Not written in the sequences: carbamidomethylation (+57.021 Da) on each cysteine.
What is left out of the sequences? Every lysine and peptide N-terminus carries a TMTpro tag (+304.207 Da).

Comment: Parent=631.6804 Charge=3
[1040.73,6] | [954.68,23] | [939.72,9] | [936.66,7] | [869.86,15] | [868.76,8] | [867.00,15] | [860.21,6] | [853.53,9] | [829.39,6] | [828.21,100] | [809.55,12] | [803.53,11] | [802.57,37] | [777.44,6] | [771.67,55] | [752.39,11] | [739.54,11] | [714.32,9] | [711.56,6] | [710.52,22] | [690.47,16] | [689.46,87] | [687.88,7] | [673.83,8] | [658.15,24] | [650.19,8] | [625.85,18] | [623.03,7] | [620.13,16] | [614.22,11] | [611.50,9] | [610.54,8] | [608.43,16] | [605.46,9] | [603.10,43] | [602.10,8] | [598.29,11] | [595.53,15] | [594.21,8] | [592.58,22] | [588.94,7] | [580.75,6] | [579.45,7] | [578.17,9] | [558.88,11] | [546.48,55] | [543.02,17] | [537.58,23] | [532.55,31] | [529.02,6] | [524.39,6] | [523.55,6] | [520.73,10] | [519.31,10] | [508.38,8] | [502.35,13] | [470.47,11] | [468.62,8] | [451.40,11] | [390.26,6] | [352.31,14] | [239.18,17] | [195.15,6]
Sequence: YASINTHLGIEQSR
Certainty: secure
Other contenders: none found
PTMs: only the fixed ones; Monoisotopic mass: 1892.0077 Da; Precursor error: +6.2 ppm; Share of listed intensity explained: 43%; Cleavages seen: 8 of 13; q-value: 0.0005
Assigned peaks: y3+ (390.26); y4+ (519.31); y6+ (689.46); y7+ (802.57); y8+ (939.72); y8++ (470.47); y9+ (1040.73); y9++ (520.73); y10++ (578.17); b4+ (739.54); b5+ (853.53); b6+ (954.68); b7++ (546.48); b8++ (603.10); b10++ (687.88); b11++ (752.39); b13++ (860.21); y4-NH3+ (502.35); b3-H2O+ (608.43); b6-H2O+ (936.66); b7-H2O++ (537.58); y6+ iso1 (690.47); y7+ iso1 (803.53)

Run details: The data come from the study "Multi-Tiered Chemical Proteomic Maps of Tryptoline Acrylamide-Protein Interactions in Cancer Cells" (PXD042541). The specimen is from Homo sapiens. Recorded for this sample: strain: Ramos; material: cells. Enzyme used for proteolysis: trypsin. These are CID spectra. Expect fragment mass errors of up to 0.5 m/z.